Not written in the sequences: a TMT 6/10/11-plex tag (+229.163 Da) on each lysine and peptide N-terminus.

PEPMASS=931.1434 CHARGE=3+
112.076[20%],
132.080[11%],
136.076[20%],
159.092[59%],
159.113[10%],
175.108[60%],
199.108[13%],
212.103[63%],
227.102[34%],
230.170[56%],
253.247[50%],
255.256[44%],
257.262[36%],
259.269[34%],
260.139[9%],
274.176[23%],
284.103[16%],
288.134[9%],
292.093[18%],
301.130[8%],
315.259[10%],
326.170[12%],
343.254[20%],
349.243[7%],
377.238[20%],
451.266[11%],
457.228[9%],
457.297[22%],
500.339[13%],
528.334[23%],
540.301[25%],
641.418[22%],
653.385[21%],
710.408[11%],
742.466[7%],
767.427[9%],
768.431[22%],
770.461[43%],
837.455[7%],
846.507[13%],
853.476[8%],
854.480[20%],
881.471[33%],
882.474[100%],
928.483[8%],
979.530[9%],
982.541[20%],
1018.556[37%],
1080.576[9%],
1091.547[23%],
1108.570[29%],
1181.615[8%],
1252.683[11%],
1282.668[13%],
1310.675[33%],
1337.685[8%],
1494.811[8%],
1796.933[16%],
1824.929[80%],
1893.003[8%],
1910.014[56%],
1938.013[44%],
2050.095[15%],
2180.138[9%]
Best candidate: SKGDGDYELVNDVIFDDYLR, probability 90%
Chemical formula: C119[13C]8H193N27[15N]2O41
Calculated mass: 2790.4118 Da
Mass error: -1.2 ppm
Intensity explained: 13%
Bonds covered: 5 of 19
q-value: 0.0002
Protein: Malate dehydrogenase [NADP], chloroplastic (P21528)
Location: 382-401
Precursor neutral mass: 2790.408 Da
Interpreted peaks: 136.076 [Imm-Y], 230.170 [tag ion], 451.266 [y3], 846.507 [b4], 1018.556 [b6], 1181.615 [b7], 1282.668 [a8], 1310.675 [b8]

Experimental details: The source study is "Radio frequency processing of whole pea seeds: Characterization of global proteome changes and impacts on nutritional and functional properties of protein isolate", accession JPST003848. The analysed material came from Lathyrus oleraceus subsp. oleraceus. Sample details: material: seed protein isolate. The enzyme used for digestion was trypsin. Mass spectrometer used: Q Exactive.